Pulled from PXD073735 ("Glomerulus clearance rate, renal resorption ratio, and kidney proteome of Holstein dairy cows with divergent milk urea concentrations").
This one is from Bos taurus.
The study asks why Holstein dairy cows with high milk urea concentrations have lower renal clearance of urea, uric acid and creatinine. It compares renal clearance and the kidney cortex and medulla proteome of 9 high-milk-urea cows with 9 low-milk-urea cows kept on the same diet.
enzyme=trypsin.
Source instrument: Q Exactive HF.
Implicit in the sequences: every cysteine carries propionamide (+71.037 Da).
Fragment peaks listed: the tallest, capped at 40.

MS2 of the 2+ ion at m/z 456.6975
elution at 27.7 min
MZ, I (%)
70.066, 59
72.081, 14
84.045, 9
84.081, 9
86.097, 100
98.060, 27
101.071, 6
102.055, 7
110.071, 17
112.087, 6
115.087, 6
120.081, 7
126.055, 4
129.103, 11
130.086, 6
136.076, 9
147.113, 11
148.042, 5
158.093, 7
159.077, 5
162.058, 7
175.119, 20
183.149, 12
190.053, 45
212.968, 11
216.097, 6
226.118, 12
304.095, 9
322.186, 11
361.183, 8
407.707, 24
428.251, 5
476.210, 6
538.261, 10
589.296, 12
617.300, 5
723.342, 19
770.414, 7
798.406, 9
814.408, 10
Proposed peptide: [+42.0106]-M[+15.9949]NASEFR (high)
Mods: acetylation on the N-terminus and oxidation on M1; Theoretical neutral mass: 911.3807 Da; Bond coverage: 5 of 6; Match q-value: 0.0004; Protein match: Aromatic-L-amino-acid decarboxylase (DDC, P27718); Position in protein: 1-7; Neutral mass: 911.380 Da; Order not fixed by the main ion series: S4-E5
Annotated peaks: 175.119 [y1] | 322.186 [y2] | 538.261 [y4] | 723.342 [y6] | 190.053 [b1] | 304.095 [b2] | 158.093 [y1-NH3] | 162.058 [a1] | 84.045 [imm. E-H2O] | 102.055 [imm. E] | 112.087 [imm. R-NH3] | 120.081 [imm. F]